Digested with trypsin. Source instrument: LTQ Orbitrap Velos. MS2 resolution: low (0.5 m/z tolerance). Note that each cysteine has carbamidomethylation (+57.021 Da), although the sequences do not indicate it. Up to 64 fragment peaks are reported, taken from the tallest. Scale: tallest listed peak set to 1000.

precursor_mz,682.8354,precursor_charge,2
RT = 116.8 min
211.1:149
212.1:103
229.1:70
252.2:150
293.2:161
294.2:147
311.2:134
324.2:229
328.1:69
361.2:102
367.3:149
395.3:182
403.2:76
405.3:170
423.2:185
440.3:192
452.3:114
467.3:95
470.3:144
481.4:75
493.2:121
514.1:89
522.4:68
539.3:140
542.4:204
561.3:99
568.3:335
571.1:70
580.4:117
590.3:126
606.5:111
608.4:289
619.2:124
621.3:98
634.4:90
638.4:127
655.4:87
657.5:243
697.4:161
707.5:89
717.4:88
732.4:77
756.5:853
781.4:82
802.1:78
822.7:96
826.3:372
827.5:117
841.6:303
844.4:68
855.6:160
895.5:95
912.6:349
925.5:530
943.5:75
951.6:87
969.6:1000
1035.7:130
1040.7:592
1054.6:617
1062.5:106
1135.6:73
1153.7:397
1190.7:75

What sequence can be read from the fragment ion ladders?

Taking the precursor at m/z 682.8354 with its charge of 2+, we get a neutral mass of 1363.656 Da.

y series, read from the C-terminus, starting from water plus a proton (19.018):
y ion 405.3: +386.3 = residues left unassigned
y ion 568.3: +163.0 = Y
y ion 697.4: +129.1 = E
y ion 826.3: +128.9 = E
y ion 925.5: +99.2 = V
y ion 1054.6: +129.1 = E
y ion 1153.7: +99.1 = V
From the last y ion to the intact peptide (MH+): 211.0 = a gap, perhaps N + P

Stepping through the b ions from the N-terminus, beginning from a proton (1.007):
b2 212.1: +211.1 = a gap, perhaps N + P
b3 311.2: +99.1 = V
b4 440.3: +129.1 = E
b5 539.3: +99.0 = V
b ion 1190.7: +651.4 = residues left unassigned
Last b -> MH+ - H2O (whole peptide): 156.0 = R

The complement of y 405.3 lies 230.3 from b 1190.7: a gap, perhaps D + D, or E + T, or M + V

Together the steps give <211.1>VEVEEY<230.3>R, with each open stretch written as its mass.

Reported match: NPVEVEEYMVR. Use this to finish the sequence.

211.1 Da is NP, whose residues add up to 211.096.
230.3 Da is MV, whose residues add up to 230.109.
Peptide mass: 1363.644 Da (calculated).

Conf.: 0.99
What each peak is:
mz,ion
1054.6,y(8)
925.5,y(7)
1153.7,y(9)
826.3,y(6)
568.3,y(4)
440.3,b(4)
423.2,b(4)-NH3
405.3,y(3)
293.2,b(3)-H2O
697.4,y(5)
539.3,b(5)
311.2,b(3)
212.1,b(2)
943.5,b(8)-NH3
1190.7,b(10)
1135.6,y(9)-H2O
522.4,b(5)-NH3